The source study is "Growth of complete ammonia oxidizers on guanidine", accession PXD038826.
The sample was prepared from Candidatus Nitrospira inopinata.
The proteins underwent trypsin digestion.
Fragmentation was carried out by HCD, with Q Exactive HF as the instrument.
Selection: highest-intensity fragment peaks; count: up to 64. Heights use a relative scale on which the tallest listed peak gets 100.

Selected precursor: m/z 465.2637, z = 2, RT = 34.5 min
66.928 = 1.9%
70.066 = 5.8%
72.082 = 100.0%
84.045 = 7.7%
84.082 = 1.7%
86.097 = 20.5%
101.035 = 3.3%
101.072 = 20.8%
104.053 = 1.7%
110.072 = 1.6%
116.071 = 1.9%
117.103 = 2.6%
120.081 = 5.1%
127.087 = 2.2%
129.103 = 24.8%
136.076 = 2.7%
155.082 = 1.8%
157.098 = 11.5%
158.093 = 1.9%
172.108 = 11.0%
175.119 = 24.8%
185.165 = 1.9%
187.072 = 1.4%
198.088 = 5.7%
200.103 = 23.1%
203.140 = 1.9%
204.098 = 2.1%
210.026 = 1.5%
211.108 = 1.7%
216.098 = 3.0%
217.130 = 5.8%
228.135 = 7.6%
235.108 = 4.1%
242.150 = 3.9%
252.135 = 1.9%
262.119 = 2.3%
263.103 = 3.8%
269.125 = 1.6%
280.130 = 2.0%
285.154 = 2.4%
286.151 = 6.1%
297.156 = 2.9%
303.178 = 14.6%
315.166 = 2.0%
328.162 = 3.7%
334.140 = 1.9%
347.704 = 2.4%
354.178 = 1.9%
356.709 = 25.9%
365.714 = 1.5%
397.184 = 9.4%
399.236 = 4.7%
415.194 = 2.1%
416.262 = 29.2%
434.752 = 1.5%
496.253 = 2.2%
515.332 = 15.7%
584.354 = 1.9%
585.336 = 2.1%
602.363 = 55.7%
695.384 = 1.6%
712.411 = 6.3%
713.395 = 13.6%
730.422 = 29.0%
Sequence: (+43.01)-GVQSVLQR
Reliability: good, 85%
Modifications: carbamylation on the N-terminus; Theoretical neutral mass: 928.5090 Da; Intensity explained: 81%; Bond coverage: 7 of 7; Organism: Candidatus Nitrospira; Residues the ladder does not order: none
Peak assignments:
ion	m/z
immonium V	72.082
immonium Q-NH3	84.045
immonium L/I	86.097
b1	101.035
immonium Q	101.072
y1-NH3	158.093
a2	172.108
y1	175.119
int QS-H2O	198.088
b2	200.103
int QS	216.098
int VQ	228.135
int LQ	242.150
y2-NH3	286.151
int VQS-H2O	297.156
y2	303.178
int VQS	315.166
b3	328.162
y6-H2O²⁺	356.709
y6²⁺	365.714
b4-H2O	397.184
y3-NH3	399.236
b4	415.194
y3	416.262
b5-H2O	496.253
y4	515.332
y5-H2O	584.354
y5-NH3	585.336
y5	602.363
y6-H2O	712.411
y6-NH3	713.395
y6	730.422